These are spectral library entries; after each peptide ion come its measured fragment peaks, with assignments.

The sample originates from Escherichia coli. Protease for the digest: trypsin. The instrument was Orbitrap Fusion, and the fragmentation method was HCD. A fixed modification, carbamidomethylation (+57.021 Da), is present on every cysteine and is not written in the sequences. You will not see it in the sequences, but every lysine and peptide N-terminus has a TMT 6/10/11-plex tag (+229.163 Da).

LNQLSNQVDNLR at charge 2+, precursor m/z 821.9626
(136.076,8%),
(148.753,9%),
(148.757,9%),
(148.762,11%),
(148.767,9%),
(148.771,11%),
(148.776,17%),
(148.780,17%),
(148.785,35%),
(148.790,26%),
(148.794,53%),
(148.799,95%),
(148.805,68%),
(148.809,28%),
(148.814,37%),
(148.819,23%),
(148.823,18%),
(148.828,13%),
(148.832,8%),
(148.837,13%),
(148.842,7%),
(148.846,10%),
(155.081,8%),
(175.119,37%) = y1,
(176.166,13%),
(181.609,49%),
(188.165,10%),
(226.118,21%),
(230.176,93%),
(248.186,8%),
(315.265,16%) = a1,
(339.202,8%),
(343.260,18%) = b1,
(376.281,17%),
(402.245,48%) = y3,
(457.302,17%) = b2,
(517.272,11%) = y4,
(538.862,10%),
(557.365,9%) = a3,
(585.361,21%) = b3,
(595.403,8%),
(698.443,11%) = b4,
(707.959,57%),
(733.542,8%),
(786.479,10%),
(790.419,8%),
(813.458,9%) = precursor-NH3++,
(813.946,37%),
(899.518,7%) = b6,
(900.520,11%),
(945.468,12%) = y8,
(946.475,15%),
(993.534,11%),
(1028.575,11%),
(1059.555,11%),
(1076.715,11%),
(1242.672,15%),
(1256.777,13%),
(1300.650,7%) = y11,
(1301.657,24%),
(1414.742,10%),
(1468.748,11%),
(1484.771,10%),
(1485.778,100%)
Confidence in the match: near certain

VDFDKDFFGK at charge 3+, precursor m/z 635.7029
(159.139,4%),
(176.166,4%),
(188.166,3%),
(229.173,1%),
(230.176,24%),
(275.171,1%),
(301.250,4%) = a1,
(329.245,5%) = b1,
(376.282,4%) = y1,
(433.304,8%) = y2,
(444.272,12%) = b2,
(473.299,1%),
(532.320,2%) = b5++,
(540.833,1%),
(541.326,1%),
(553.841,2%),
(569.308,1%),
(580.372,5%) = y3,
(589.331,1%),
(589.833,22%) = b6++,
(600.370,20%) = y6++,
(629.699,2%) = precursor-H2O+++,
(649.370,2%) = y7-NH3++,
(657.883,2%) = y7++,
(663.368,3%) = b7++,
(706.367,12%) = b4,
(722.905,2%) = y8-NH3++,
(727.440,14%) = y4,
(729.915,1%),
(731.417,13%) = y8++,
(735.394,1%) = DFDK internal,
(736.902,3%) = b8++,
(765.412,2%) = b9++,
(774.418,3%),
(788.931,9%) = y9++,
(794.917,3%),
(838.465,9%),
(842.467,3%) = y5,
(864.978,4%),
(865.472,10%),
(873.481,2%),
(873.983,100%),
(887.981,2%),
(905.499,1%),
(1020.526,7%),
(1041.599,7%),
(1139.600,1%),
(1156.626,1%),
(1167.594,2%),
(1178.658,1%) = b6,
(1286.668,1%),
(1303.694,4%),
(1314.662,2%),
(1389.696,1%),
(1418.722,4%),
(1517.789,3%),
(1570.818,1%),
(1571.803,3%),
(1588.827,16%)
Confidence in the match: near certain

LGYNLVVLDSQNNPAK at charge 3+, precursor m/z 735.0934
(176.166,3%),
(181.607,3%),
(185.165,4%) = LV-CO internal,
(203.066,3%) = DS internal,
(213.159,4%) = LV internal,
(216.098,5%) = SQ internal,
(226.082,2%),
(229.118,5%) = LD internal,
(230.176,30%),
(272.689,13%) = y3++,
(301.213,10%),
(312.684,23%),
(313.114,4%),
(328.186,4%) = VLD internal,
(339.198,6%),
(340.125,3%),
(343.260,5%) = b1,
(369.706,2%),
(376.282,44%) = y1,
(386.239,3%),
(386.302,3%),
(395.740,11%),
(400.282,6%) = b2,
(414.297,20%),
(427.157,3%),
(445.274,11%),
(447.319,23%) = y2,
(494.808,3%),
(499.387,4%),
(505.324,5%),
(526.361,4%) = y3-H2O,
(527.381,20%),
(535.350,3%) = a3,
(544.371,100%) = y3,
(563.345,10%) = b3,
(634.367,5%),
(641.388,3%) = y4-NH3,
(649.393,3%) = a4,
(658.414,16%) = y4,
(677.388,58%) = b4,
(733.435,4%),
(737.518,3%),
(755.431,4%) = y5-NH3,
(762.477,13%) = a5,
(772.457,14%) = y5,
(785.439,3%),
(790.471,71%) = b5,
(861.545,8%) = a6,
(883.490,3%) = y6-NH3,
(889.540,60%) = b6,
(900.515,3%) = y6,
(943.571,29%),
(970.521,2%) = y7-NH3,
(987.547,4%) = y7,
(988.608,32%) = b7,
(1056.655,5%),
(1085.548,4%) = y8-NH3,
(1101.692,8%) = b8,
(1102.574,4%) = y8,
(1169.739,4%),
(1216.718,8%) = b9,
(1217.723,9%) = b9 iso1,
(1304.755,3%),
(1311.814,16%)
Confidence in the match: near certain

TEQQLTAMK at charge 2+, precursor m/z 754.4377
(149.969,3%),
(159.139,3%),
(175.119,2%),
(176.166,10%),
(181.612,3%),
(188.166,6%),
(218.150,2%),
(229.173,2%),
(230.176,52%),
(240.098,2%),
(248.187,2%),
(287.198,4%),
(303.229,6%) = a1,
(331.224,14%) = b1,
(349.190,2%),
(368.156,2%),
(376.282,26%) = y1,
(416.240,2%),
(432.272,7%) = a2,
(442.256,2%) = b2-H2O,
(460.267,24%) = b2,
(477.293,3%),
(507.322,18%) = y2,
(521.275,2%),
(560.330,6%) = a3,
(578.359,20%) = y3,
(588.325,18%) = b3,
(605.352,5%),
(679.407,28%) = y4,
(688.389,11%) = a4,
(716.383,31%) = b4,
(722.428,3%),
(722.930,7%),
(732.424,13%),
(745.432,12%) = precursor-H2O++,
(745.925,17%) = precursor-NH3++,
(792.491,20%) = y5,
(801.472,6%) = a5,
(829.467,21%) = b5,
(886.489,3%),
(902.526,3%) = y6-H2O,
(903.522,4%) = y6-NH3,
(912.505,5%) = b6-H2O,
(920.549,9%) = y6,
(930.515,18%) = b6,
(957.526,2%),
(973.557,2%) = a7,
(983.541,6%) = b7-H2O,
(1001.552,17%) = b7,
(1031.580,4%) = y7-NH3,
(1048.607,10%) = y7,
(1104.597,2%) = a8,
(1132.592,11%) = b8,
(1150.601,4%),
(1159.639,2%) = y8-H2O,
(1177.650,9%) = y8,
(1191.602,2%),
(1278.696,9%),
(1286.720,2%),
(1305.709,4%),
(1314.699,3%),
(1331.723,8%),
(1332.709,12%),
(1349.734,100%)
Confidence in the match: near certain

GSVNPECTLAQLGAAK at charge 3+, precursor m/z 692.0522
(110.071,22%),
(120.081,8%),
(136.075,7%),
(175.119,9%),
(176.166,10%),
(181.258,7%),
(181.608,51%),
(187.144,7%),
(199.107,7%),
(201.087,10%),
(227.102,15%),
(230.176,85%),
(248.187,39%),
(296.124,13%),
(315.265,11%),
(318.653,12%),
(342.700,20%),
(343.260,17%),
(376.282,76%) = y1,
(379.161,8%),
(393.224,8%),
(398.708,13%),
(407.221,47%),
(414.297,30%),
(417.191,7%),
(441.732,11%),
(447.319,43%) = y2,
(449.254,14%),
(449.588,18%),
(473.298,14%) = b3,
(483.251,22%),
(492.256,23%),
(499.387,7%),
(505.324,10%),
(518.356,32%) = y3,
(527.382,33%),
(575.378,100%) = y4,
(585.296,9%),
(585.798,9%),
(587.341,96%) = b4,
(601.328,14%),
(601.662,25%),
(604.346,10%),
(604.847,16%),
(653.326,12%),
(672.875,12%),
(673.377,28%),
(688.461,32%) = y5,
(813.436,35%) = b6,
(817.502,13%),
(845.464,7%),
(857.535,37%),
(882.458,8%),
(888.540,13%),
(901.487,7%),
(901.986,11%),
(959.098,14%),
(970.621,7%),
(973.467,13%) = b7,
(1041.655,12%),
(1056.503,23%) = b8-H2O,
(1074.514,23%) = b8,
(1187.594,7%) = b9,
(1225.777,24%)
Confidence in the match: near certain